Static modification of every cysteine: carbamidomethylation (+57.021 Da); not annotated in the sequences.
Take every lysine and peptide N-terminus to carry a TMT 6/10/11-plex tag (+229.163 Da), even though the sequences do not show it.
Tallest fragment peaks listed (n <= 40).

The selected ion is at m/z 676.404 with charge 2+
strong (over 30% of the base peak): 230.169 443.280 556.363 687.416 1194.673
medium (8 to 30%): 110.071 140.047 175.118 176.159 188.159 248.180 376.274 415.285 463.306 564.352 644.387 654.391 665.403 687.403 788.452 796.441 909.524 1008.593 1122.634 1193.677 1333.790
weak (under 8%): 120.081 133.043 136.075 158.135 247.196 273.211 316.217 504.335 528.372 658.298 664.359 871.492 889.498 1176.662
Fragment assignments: y1+ = 376.274; y2+ = 463.306; y3+ = 564.352; y4+ = 665.403; y5+ = 796.441; y6+ = 909.524; y7+ = 1008.593; b2+ = 443.280; b3+ = 556.363; b4+ = 687.403; b5+ = 788.452; b6+ = 889.498; b6-H2O+ = 871.492; a1+ = 316.217; a2+ = 415.285; a3+ = 528.372; whole tag = 230.169
Call: NVIMTTSK
Estimated probability: 0.99
Modifications: only the fixed ones; Formula: C53[13C]8H108N12[15N]2O17S; Monoisotopic mass: 1350.7947 Da; Cleavages seen: 7 of 7; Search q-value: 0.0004; From protein: Diacylglycerol kinase (NEMVEDRAFT_v1g244480, A7SDC5); Position in protein: 579-586; Measured neutral mass: 1350.793 Da; Residues the ladder does not order: none

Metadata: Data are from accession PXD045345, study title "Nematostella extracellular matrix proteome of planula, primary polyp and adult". This one is from Nematostella vectensis. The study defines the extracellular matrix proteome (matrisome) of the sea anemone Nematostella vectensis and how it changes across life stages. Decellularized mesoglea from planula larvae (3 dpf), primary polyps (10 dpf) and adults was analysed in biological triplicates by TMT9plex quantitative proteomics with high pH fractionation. Conditions of this sample: material: decellularized mesoglea (extracellular matrix). The digesting enzyme was trypsin. The instrument used was Q Exactive.